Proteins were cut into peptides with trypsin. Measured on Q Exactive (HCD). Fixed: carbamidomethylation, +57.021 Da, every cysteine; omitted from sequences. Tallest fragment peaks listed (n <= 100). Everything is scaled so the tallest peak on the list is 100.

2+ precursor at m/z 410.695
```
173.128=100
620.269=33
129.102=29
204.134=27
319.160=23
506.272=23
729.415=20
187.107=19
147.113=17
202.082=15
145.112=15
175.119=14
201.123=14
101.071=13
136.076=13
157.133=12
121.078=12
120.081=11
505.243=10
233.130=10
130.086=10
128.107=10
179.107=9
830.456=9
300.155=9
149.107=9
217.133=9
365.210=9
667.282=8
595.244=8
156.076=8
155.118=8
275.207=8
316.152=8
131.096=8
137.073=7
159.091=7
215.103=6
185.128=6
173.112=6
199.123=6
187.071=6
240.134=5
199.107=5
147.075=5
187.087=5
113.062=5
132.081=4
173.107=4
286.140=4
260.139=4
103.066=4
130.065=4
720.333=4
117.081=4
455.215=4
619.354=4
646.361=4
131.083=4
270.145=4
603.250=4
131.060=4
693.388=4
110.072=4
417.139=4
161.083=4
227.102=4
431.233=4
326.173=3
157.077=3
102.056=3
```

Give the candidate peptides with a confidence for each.
TVDWDGK (98%)

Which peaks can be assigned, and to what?
147.113 = y1 +K, 204.134 = y2 +G, 319.160 = y3 +D, 505.243 = y4 +W, 620.269 = y5 +D, 201.123 = b2 +TV, 316.152 = b3 +D, 129.102 = y1-H2O, 130.086 = y1-NH3, 187.107 = y2-NH3, 603.250 = y5-NH3, 173.128 = a2, 417.139 = int DWD, 159.091 = W immonium